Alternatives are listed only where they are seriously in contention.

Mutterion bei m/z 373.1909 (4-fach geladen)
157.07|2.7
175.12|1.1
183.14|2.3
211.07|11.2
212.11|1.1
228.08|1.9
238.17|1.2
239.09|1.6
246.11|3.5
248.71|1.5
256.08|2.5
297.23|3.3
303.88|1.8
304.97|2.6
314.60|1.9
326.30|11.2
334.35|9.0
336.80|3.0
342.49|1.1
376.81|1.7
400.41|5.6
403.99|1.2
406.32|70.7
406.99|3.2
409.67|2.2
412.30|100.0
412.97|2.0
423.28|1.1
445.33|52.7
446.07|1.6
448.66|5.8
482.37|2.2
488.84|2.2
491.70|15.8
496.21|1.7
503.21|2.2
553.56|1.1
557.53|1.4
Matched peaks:
y2 +AR	246.11
y10+++	412.30
b2 +(fo)-QV	256.08
y8+++ or b8-H2O+++	326.30
y7++ or y11+++	445.33
Possible peptides:
- (fo)-QVEESHKQHLAR (confidence 80%)
- another sequence or form (confidence 20%)

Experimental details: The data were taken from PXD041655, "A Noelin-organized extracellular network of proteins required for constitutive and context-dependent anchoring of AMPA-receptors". Species in the dataset: Mus musculus and Rattus norvegicus. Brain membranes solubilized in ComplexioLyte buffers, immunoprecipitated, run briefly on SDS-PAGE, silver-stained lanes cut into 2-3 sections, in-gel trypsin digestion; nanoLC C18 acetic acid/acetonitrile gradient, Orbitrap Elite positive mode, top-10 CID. Conditions of this sample: method: Orbitrap Elite, nanoLC-MS/MS, CID top-10, positive; genotype: wild type; treatment: affinity purification with anti-His-tag antibody. Proteolysis was carried out with trypsin. The data were collected using CID fragmentation. Fragment m/z values are accurate only to about 0.5.